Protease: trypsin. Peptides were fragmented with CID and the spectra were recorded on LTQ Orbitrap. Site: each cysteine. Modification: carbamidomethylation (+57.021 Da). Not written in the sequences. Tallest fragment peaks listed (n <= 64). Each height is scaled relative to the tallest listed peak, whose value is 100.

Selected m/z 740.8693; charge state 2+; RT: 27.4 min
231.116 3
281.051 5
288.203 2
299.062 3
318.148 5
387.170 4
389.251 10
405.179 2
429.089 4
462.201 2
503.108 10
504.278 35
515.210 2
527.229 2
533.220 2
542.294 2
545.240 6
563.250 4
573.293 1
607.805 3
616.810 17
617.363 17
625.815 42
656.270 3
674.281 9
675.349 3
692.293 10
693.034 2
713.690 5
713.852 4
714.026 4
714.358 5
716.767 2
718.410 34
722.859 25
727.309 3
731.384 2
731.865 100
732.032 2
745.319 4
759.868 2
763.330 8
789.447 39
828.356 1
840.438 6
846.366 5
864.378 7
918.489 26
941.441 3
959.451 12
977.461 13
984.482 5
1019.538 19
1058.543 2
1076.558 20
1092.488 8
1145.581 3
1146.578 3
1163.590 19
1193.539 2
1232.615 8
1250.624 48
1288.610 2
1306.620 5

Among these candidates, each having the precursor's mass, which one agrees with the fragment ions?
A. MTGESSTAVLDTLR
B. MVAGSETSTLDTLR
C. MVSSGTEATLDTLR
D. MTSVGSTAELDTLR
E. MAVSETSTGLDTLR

Best fit: C
Matched b and y ions stand at 10 for A, 15 for B, 25 for C, 12 for D and 10 for E.

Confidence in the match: 99%
Interpreted peaks:
* 731.865 = parent-18(2+)
* 1250.624 = y12
* 625.815 = y12(2+)
* 789.447 = y7
* 504.278 = y4
* 718.410 = y6
* 918.489 = y8
* 1076.558 = y10
* 1019.538 = y9
* 1163.590 = y11
* 617.363 = y5
* 616.810 = y12-18(2+)
* 977.461 = b10
* 959.451 = b10-18
* 389.251 = y3
* 692.293 = b7
* 674.281 = b7-18
* 1092.488 = b11
* 1232.615 = y12-18
* 763.330 = b8
* 864.378 = b9
* 545.240 = b6-18
* 846.366 = b9-18
* 318.148 = b3
* 1306.620 = b13
* 563.250 = b6
* 745.319 = b8-18
* 387.170 = b4-18
* 231.116 = b2
* 675.349 = y13(2+)
* 1146.578 = y11-18 iso1
* 1145.581 = y11-18
* 1058.543 = y10-18
* 1288.610 = b13-18
* 462.201 = b5
* 1193.539 = b12
* 288.203 = y2
* 405.179 = b4
* 573.293 = y11-18(2+)